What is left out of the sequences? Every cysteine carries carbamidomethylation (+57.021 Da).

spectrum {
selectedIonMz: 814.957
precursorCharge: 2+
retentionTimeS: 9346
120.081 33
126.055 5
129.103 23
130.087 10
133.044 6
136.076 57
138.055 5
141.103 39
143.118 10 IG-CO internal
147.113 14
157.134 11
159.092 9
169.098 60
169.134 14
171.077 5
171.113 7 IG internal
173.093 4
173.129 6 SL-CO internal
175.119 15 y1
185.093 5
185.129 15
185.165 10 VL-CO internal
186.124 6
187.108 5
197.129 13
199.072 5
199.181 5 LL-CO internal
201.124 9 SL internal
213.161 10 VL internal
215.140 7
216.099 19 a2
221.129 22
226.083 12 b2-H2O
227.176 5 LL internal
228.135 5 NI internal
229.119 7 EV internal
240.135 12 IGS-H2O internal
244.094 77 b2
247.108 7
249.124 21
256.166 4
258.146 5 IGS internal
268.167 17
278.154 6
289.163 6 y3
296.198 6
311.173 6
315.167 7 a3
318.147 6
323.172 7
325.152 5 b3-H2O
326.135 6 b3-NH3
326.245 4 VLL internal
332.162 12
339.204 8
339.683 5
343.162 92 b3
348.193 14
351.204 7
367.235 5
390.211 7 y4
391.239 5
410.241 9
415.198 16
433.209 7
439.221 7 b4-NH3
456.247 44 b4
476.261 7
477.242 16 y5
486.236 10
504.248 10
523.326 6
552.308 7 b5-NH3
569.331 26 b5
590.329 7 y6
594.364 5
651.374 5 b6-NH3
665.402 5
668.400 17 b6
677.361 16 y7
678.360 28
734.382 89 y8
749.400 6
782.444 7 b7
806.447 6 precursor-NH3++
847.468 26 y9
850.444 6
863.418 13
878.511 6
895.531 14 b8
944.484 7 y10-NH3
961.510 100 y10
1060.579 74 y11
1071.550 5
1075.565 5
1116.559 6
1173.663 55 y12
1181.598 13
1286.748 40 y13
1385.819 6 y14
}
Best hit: NEVLLVNIGSLSTGGR
Probability: 0.99
Mods: none
Formula: C69H121N21O24
Monoisotopic mass: 1627.8893 Da
Bonds covered: 13 of 15
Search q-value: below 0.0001
Species: Bombyx mori

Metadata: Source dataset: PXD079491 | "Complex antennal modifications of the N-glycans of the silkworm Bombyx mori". Species: Bombyx mori. The sample: extract: HILIC glycopeptide enrichment, trypsin in-solution digest. Peptides were produced with trypsin as the protease. Spectra from Q Exactive HF, fragmentation method HCD.